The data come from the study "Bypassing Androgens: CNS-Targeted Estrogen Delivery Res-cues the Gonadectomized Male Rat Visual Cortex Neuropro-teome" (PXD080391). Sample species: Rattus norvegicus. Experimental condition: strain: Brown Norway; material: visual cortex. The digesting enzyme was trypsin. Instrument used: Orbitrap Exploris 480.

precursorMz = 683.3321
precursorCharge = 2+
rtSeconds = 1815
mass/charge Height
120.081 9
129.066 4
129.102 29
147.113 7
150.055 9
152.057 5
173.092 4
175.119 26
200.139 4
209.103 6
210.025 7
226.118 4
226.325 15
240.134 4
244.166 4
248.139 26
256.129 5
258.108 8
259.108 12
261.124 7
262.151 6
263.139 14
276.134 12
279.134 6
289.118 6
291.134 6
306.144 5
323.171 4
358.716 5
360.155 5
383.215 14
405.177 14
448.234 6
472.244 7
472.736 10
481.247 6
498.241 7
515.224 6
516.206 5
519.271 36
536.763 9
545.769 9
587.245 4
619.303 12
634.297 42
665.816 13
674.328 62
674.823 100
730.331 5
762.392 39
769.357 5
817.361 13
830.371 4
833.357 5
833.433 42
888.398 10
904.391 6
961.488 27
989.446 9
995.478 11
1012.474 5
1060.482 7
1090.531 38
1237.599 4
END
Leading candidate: QFEQAKDAC(cam)LR
Estimated probability: 0.99
Modified residues: carbamidomethylation on C9
Elemental formula: C57H92N18O19S
Explained intensity: 68%
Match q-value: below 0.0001
Neutral mass: 1364.650 Da
Residues the ladder does not order: C9-L10
Fragment matches: imm F 120.08 | y(1) 175.12 | AK internal 200.14 | a(2) 248.14 | EQ internal 258.11 | b(2)-NH3 259.11 | b(2) 276.13 | b(3) 405.18 | y(3) 448.23 | y(8)-H2O²⁺ 472.24 | y(8)-NH3²⁺ 472.74 | y(8)²⁺ 481.25 | b(4)-H2O 515.22 | b(4)-NH3 516.21 | y(4) 519.27 | y(9)-H2O²⁺ 536.76 | y(9)²⁺ 545.77 | b(5)-NH3 587.25 | y(10)²⁺ 619.30 | y(5) 634.30 | precursor-H2O²⁺ 674.33 | precursor-NH3²⁺ 674.82 | y(6) 762.39 | b(7)-NH3 830.37 | y(7) 833.43 | y(8) 961.49 | y(9) 1090.53 | y(10) 1237.60